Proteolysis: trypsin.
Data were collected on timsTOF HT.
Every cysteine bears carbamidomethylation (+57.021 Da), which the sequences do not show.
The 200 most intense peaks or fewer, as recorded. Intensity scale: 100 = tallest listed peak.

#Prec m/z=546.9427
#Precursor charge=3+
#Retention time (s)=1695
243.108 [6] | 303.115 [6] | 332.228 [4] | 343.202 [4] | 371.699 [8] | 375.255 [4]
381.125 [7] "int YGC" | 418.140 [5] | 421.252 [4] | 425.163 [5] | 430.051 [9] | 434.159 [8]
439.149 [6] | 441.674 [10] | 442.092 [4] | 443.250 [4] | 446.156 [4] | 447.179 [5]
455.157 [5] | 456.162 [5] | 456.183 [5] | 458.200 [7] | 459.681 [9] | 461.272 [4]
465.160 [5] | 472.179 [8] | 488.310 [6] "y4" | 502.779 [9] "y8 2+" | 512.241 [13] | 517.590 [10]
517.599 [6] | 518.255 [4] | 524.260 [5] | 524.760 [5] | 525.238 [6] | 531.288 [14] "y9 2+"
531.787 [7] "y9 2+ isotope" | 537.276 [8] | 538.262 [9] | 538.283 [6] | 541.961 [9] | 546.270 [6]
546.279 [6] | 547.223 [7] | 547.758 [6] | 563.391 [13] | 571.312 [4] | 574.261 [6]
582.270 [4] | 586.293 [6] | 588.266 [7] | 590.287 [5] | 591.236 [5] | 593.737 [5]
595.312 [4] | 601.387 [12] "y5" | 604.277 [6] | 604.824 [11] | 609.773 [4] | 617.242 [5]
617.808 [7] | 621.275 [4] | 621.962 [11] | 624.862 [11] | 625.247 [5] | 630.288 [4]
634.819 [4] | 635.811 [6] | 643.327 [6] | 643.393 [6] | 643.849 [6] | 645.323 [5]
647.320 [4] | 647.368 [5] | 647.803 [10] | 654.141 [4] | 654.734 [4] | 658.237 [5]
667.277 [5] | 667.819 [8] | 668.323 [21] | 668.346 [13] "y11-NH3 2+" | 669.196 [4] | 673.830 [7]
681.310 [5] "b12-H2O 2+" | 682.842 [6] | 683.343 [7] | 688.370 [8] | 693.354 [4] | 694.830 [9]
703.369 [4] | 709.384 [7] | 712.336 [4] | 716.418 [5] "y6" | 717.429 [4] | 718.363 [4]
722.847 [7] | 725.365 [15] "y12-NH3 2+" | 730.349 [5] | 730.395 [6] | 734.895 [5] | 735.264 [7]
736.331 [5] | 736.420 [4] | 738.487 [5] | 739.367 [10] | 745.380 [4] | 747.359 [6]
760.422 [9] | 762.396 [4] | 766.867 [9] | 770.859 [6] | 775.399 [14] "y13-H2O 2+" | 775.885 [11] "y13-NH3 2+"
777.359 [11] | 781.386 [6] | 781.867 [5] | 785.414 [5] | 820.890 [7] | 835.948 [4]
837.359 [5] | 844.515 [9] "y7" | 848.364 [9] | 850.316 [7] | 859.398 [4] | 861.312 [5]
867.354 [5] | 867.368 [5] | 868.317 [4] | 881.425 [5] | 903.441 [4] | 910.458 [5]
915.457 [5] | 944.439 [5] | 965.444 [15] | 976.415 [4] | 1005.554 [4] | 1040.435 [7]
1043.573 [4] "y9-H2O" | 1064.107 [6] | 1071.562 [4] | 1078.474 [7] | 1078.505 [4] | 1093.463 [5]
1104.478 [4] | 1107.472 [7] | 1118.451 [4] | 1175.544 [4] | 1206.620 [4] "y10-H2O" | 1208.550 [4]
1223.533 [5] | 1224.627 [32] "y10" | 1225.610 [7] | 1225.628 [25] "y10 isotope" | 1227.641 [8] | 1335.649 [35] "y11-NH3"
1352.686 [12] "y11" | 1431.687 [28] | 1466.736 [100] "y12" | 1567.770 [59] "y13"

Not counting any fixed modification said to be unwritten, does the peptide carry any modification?
Modifications to report: none.

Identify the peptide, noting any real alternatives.
ATNQYGCKDIVEIK - 99%

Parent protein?
Gliding motility-associated C-terminal domain-containing protein (D1632_03320, A0A3M7LHI1), residues 358 to 371.